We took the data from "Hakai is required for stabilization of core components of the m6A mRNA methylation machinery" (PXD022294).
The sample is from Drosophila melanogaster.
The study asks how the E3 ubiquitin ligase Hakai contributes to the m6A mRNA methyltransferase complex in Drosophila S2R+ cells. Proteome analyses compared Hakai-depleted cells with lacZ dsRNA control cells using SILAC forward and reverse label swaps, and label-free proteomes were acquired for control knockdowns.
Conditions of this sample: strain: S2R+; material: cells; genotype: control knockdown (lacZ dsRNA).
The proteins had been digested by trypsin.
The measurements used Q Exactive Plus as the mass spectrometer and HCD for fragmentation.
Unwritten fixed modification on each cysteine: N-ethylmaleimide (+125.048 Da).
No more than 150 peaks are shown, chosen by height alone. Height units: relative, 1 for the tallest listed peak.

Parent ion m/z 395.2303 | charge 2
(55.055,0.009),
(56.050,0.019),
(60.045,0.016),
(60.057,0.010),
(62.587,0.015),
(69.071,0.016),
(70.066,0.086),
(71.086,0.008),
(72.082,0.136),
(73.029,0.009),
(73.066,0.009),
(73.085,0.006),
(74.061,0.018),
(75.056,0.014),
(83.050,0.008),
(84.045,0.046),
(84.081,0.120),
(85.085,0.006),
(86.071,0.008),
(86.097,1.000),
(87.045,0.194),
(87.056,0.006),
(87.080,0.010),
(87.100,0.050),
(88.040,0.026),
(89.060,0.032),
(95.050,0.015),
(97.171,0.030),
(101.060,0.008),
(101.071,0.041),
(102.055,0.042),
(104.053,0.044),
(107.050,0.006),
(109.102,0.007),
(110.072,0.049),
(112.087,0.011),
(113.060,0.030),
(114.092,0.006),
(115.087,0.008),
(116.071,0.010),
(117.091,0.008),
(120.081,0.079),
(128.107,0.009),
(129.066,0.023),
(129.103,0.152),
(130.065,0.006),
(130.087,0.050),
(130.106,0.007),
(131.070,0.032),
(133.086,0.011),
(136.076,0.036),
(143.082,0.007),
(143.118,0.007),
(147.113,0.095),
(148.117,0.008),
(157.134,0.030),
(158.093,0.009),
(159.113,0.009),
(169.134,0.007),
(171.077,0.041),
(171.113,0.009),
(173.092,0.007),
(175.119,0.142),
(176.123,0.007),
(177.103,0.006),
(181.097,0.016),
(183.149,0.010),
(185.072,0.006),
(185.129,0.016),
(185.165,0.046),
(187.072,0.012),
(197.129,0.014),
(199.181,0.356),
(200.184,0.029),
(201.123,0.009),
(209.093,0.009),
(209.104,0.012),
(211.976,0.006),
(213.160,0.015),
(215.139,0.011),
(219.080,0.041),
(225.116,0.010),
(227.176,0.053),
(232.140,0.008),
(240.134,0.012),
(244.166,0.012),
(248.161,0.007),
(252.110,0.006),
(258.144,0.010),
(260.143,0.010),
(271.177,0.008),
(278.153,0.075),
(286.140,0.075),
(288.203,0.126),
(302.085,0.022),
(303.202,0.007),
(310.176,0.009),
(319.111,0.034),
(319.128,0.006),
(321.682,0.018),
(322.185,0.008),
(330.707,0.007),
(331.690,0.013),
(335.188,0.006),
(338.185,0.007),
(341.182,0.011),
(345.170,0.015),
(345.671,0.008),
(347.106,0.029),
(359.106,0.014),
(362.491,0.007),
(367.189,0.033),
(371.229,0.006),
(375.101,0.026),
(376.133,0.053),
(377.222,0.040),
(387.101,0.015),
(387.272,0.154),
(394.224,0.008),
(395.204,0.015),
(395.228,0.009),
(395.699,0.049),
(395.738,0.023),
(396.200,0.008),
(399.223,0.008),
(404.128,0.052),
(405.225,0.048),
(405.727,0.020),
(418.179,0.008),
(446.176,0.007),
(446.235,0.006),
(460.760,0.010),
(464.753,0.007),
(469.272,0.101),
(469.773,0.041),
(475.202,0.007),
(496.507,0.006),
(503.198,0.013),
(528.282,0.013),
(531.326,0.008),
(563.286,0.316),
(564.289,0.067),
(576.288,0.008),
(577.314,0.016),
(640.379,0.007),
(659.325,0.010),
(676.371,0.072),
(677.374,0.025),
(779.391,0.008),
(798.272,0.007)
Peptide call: LIGEVMK (90%)
Elemental formula: C35H64N8O10S | Calculated monoisotopic mass: 788.4466 Da | Mass error: -0.7 ppm | Explained intensity: 52% | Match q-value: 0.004 | From protein: Kinesin-like protein Klp61F (Klp61F, P46863) | Taxon: Drosophila melanogaster | Order not shown by the fragments: G3-E4
Explained peaks: imm V = 72.08 | imm V iso1 = 73.09 | imm E-H2O = 84.05 | imm K-NH3 = 84.08 | imm K-NH3 iso1 = 85.09 | imm L/I = 86.10 | imm E = 102.06 | imm M = 104.05 | y1-H2O = 129.10 | y1-NH3 = 130.09 | y1-H2O iso1 = 130.11 | int IG-CO = 143.12 | y1 = 147.11 | y1 iso1 = 148.12 | int IG = 171.11 | int GE = 187.07 | a2 = 199.18 | a2 iso1 = 200.18 | b2 = 227.18 | y2-H2O = 260.14 | y2 = 278.15 | int GEV = 286.14 | y3 = 377.22 | parent^2 = 395.23 | int IGEV = 399.22 | y5 = 563.29 | y5 iso1 = 564.29 | y6 = 676.37 | y6 iso1 = 677.37